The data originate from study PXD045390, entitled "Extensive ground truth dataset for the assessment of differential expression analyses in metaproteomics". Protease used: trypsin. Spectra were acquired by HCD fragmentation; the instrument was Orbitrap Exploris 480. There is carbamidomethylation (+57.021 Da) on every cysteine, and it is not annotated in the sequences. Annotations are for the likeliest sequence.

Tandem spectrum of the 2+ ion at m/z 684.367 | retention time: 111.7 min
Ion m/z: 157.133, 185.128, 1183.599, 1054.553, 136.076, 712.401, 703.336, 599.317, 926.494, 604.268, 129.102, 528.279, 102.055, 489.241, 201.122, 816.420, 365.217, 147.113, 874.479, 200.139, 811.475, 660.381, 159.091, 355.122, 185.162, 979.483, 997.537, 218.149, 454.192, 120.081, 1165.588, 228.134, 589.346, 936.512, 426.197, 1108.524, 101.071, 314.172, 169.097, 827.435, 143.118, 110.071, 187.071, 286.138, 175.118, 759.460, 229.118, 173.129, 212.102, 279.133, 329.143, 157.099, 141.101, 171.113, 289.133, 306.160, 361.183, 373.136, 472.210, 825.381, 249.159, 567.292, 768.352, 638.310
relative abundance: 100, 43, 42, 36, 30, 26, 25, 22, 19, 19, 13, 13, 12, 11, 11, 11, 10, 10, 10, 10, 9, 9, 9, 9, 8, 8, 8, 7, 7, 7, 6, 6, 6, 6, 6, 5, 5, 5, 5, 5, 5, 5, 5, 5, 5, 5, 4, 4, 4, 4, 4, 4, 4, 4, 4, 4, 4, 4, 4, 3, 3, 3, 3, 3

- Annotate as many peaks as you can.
  147.11,y1
218.15,y2
365.22,y3
528.28,y4
599.32,y5
712.40,y6
811.48,y7
926.49,y8
997.54,y9
1054.55,y10
1183.60,y11
185.13,b2
314.17,b3
129.10,y1-18
200.14,y2-18
201.12,y2-17
1165.59,y11-18
638.31,b7-18
157.13,a2
187.07,EG internal
286.14,ADV internal
373.14,EGAD internal
102.06,E immonium
120.08,F immonium
136.08,Y immonium

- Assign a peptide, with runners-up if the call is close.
  #1 AIEGADVIAYFAK, confident
Probably mixed in: DLNNNTIGVEYLVDQGER/3 at m/z 683.67, with y1 175.12, b2 229.12, y3 361.18, y4 489.24, y5 604.27, y6 703.34, y7 816.42, y8 979.48, y9 1108.52